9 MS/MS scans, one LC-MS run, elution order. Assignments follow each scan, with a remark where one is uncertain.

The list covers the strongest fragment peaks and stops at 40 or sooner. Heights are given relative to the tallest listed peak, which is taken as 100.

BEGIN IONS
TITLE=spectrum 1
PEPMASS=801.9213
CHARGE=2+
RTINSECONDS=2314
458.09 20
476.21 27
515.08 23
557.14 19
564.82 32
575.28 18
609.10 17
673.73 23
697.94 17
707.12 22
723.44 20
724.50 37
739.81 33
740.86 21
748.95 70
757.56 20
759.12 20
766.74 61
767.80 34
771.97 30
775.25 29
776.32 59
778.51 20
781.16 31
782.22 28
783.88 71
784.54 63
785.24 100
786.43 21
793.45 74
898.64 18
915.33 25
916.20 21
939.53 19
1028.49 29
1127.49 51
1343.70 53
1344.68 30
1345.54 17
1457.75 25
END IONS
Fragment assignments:
- 1343.70: b11
- 1127.49: b9
- 1344.68: b11 13C
- 1028.49: b8
- 476.21: y4
- 915.33: b7
- 575.28: y5
- 609.10: y10 2+
Assignment: (+57.02)-VTEENRELVSELK (good)
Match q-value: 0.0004

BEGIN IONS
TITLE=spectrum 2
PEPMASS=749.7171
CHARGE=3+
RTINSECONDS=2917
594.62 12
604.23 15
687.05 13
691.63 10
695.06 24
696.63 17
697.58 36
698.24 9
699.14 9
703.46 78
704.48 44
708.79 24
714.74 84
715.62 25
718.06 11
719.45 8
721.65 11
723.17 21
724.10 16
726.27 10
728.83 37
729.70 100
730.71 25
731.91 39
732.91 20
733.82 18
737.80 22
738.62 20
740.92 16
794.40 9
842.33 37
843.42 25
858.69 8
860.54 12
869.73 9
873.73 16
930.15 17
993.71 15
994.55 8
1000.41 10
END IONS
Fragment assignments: nothing assigned
Assignment: no peptide assigned

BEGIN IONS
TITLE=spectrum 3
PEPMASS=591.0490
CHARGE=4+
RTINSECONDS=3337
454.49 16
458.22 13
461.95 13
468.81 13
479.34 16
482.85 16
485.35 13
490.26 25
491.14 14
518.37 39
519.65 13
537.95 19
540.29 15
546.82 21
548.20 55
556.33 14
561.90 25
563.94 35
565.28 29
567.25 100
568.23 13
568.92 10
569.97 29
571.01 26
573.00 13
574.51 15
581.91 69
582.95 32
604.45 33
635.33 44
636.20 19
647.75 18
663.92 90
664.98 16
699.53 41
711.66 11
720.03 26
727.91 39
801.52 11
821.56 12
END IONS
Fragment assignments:
- 548.20: y16 3+
- 635.33: y13 2+
- 699.53: y14 2+
- 561.90: y12 2+
- 546.82: b10 2+
- 479.34: b4
- 482.85: b9 2+
- 821.56: y16 2+
Assignment: GQH(+57.02)VPGSPFQFTVGPLGEGGAHK (speculative) or (+57.02)-GQHVPGSPFQFTVGPLGEGGAHK (speculative)
Localization is not certain.

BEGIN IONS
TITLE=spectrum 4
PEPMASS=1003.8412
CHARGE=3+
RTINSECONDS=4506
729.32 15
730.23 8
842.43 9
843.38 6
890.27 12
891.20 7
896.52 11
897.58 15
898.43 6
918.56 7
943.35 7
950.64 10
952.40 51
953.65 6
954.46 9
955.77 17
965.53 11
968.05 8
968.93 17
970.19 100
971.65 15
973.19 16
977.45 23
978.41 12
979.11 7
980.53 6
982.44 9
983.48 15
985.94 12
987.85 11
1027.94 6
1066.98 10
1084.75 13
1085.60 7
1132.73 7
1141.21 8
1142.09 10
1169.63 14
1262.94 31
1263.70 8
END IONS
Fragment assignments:
- 1262.94: y22 2+
- 971.65: b17 2+
- 729.32: y6
- 1084.75: b19 2+
- 842.43: y7
- 954.46: y17 2+
- 730.23: y6 13C
- 1027.94: b18 2+
- 843.38: y7 13C
Assignment: (+57.02)-ADLEPESFRPNLSDPSELLLPDQIEK (speculative)

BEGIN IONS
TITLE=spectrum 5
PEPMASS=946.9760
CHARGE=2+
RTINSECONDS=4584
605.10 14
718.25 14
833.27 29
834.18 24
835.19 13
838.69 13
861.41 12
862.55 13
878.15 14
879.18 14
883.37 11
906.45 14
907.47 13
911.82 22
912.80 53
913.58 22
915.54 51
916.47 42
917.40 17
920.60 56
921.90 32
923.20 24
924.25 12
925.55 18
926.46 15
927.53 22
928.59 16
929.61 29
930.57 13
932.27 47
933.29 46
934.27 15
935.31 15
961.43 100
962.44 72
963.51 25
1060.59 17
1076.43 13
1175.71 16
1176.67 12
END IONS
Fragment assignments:
- 961.43: y8
- 962.44: y8 13C
- 932.27: b8
- 833.27: b7
- 1060.59: y9
- 1175.71: y10
- 718.25: b6
- 605.10: b5
- 1176.67: y10 13C
Assignment: (+57.02)-MESAELDVPIQSIFTR (speculative)

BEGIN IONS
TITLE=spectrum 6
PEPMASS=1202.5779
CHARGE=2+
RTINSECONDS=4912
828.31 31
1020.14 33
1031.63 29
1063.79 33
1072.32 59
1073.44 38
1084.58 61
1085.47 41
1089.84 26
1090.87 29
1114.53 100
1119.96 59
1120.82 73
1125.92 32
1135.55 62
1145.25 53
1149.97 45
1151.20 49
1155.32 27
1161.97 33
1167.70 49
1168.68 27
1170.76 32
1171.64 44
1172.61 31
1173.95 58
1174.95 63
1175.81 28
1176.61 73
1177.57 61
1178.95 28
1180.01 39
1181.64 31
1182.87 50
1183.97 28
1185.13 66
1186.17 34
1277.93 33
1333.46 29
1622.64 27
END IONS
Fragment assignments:
- 1072.32: y10 or b9
- 828.31: b7
- 1031.63: y18 2+
Assignment: (+57.02)-ARGEELDEDLFLQLTGGHEAF (speculative) or ARGEELD(+57.02)EDLFLQLTGGHEAF (speculative) or ARGEE(+57.02)LDEDLFLQLTGGHEAF (speculative) or ARGE(+57.02)ELDEDLFLQLTGGHEAF (speculative)
Localization is not certain.

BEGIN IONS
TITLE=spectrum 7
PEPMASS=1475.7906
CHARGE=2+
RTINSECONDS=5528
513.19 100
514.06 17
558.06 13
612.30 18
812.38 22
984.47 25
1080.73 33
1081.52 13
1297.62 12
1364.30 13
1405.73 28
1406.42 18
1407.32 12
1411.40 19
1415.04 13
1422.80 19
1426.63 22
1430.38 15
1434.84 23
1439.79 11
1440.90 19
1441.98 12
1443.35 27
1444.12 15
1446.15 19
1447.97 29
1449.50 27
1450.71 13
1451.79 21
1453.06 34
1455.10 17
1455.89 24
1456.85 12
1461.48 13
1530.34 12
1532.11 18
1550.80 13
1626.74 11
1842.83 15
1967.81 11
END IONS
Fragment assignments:
- 513.19: y5
- 984.47: y10
- 812.38: y8
- 612.30: y6
- 514.06: y5 13C
- 1842.83: y18
- 558.06: b6
- 1297.62: y13
- 1626.74: y16
Assignment: (+57.02)-VGSAADIPINISETDLSLLTATVVPPSGR (speculative)

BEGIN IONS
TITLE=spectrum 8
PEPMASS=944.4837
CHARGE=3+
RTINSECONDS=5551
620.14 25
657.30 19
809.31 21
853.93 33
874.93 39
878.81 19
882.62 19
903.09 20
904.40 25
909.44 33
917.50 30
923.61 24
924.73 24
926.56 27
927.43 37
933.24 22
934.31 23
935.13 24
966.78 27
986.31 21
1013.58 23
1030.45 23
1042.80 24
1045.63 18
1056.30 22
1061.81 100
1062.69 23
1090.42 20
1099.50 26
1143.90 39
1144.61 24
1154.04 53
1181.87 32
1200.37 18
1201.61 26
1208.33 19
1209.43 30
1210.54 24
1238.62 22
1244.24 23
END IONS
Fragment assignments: nothing assigned
Assignment: no peptide assigned

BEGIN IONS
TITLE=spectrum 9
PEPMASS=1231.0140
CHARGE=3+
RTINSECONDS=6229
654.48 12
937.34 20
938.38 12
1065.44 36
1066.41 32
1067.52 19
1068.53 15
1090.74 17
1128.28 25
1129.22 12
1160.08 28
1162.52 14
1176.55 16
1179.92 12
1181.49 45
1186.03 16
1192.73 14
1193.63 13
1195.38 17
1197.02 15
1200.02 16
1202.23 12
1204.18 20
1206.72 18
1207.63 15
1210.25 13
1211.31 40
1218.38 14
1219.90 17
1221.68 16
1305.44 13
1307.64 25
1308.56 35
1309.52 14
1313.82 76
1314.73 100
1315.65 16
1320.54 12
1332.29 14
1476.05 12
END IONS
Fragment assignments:
- 1313.82: y25 2+
- 1065.44: b9
- 1160.08: y22 2+
- 1307.64: y12
- 937.34: b8
- 1192.73: b22 2+
- 1162.52: b10
- 938.38: b8 13C
- 654.48: y12 2+
Assignment: (+57.02)-LLPMAIQIQPPNPSSPAPTLFLPSDPPLAWLLAK (speculative)

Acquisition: Proteolysis: trypsin. Method used for fragmentation: CID. Expect fragment mass errors of up to 0.5 m/z.